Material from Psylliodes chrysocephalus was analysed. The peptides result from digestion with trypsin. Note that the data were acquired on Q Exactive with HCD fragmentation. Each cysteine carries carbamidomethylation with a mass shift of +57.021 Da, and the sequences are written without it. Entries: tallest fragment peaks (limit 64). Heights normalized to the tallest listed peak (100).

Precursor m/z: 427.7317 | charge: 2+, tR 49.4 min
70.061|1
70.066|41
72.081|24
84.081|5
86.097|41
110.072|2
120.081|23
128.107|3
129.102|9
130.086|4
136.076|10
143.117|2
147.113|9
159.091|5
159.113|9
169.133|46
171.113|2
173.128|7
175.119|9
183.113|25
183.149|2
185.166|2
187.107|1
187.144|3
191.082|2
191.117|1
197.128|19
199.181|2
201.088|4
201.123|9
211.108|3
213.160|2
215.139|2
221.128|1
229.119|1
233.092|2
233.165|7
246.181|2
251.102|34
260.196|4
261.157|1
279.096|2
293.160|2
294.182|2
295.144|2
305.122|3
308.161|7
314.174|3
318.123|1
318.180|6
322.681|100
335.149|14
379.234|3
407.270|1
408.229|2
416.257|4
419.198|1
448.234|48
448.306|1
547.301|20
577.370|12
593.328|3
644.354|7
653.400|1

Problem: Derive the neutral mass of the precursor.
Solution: The calculation (m/z − 1.00728) × 2 returns 853.449 Da.

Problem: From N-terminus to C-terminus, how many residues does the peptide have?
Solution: Length: 7 residues.

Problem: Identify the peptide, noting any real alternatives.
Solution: (pyro)-QVPVLCR
Certainty: very high
Could also be: n/a

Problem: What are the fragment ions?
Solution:
70.07  immonium P
72.08  immonium V
86.10  immonium L/I
169.13  internal VP-CO
175.12  y1
183.11  a2
185.17  internal VL-CO
197.13  internal VP
211.11  b2
213.16  internal VL
308.16  b3
318.12  y2-NH3
322.68  y5 2+
335.15  y2
448.23  y3
547.30  y4
644.35  y5

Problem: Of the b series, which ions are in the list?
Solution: b2 and b3.

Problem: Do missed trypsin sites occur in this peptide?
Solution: Missed sites: 0.

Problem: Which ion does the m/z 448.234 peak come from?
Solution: The peak at m/z 448.234 is assigned to y3, which represents the last 3 residues (LCR), charge 1+.